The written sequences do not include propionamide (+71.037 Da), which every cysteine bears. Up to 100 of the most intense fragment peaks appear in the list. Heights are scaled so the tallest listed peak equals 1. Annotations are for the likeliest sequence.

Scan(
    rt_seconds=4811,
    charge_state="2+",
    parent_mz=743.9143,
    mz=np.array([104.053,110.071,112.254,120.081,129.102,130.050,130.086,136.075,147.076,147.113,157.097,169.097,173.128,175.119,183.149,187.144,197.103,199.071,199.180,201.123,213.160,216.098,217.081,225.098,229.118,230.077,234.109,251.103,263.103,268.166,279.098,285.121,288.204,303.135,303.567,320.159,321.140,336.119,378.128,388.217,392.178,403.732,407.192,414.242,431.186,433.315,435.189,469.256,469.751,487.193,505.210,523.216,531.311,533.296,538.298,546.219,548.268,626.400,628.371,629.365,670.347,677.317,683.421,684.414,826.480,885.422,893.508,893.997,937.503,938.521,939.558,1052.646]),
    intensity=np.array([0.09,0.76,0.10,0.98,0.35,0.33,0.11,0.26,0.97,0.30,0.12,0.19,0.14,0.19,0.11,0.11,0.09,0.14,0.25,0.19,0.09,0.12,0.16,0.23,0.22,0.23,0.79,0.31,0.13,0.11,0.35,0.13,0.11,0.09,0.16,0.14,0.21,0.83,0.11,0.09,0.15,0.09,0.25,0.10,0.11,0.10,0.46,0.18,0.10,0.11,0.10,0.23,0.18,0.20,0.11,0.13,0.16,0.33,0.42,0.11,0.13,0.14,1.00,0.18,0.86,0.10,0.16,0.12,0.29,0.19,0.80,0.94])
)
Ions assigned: 175.119 is y1 +R, 288.204 is y2 +L, 626.400 is y6, 683.421 is y7 +G, 826.480 is y8 +E[+14.0157], 939.558 is y9 +L, 1052.646 is y10 +L, 279.098 is b2 +DY, 336.119 is b3 +G, 435.189 is b4 +V, 548.268 is b5 +L, 251.103 is a2, 407.192 is a4, 268.166 is int(PGL), 320.159 is int(YGV), 136.075 is Imm-Y
Candidate peptides:
1) DYGVLLE[+14.0157]GPGLALR (confidence 90%)
Chemical formula: C68H111N17O20
Calculated monoisotopic mass: 1485.8191 Da
Error: -3.4 ppm
Bonds covered: 9 of 13
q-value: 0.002
From protein: Thioredoxin-dependent peroxide reductase, mitochondrial (PRDX3, P35705)
Taxon: Bos taurus

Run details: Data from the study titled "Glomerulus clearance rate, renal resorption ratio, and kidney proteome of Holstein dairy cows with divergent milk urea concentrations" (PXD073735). The sample was sourced from Bos taurus. Experimental condition: strain: German Holstein; material: kidney cortex and medulla; medium: total mixed ration, 15% crude protein. Cleaved with trypsin. Data were collected on Q Exactive HF.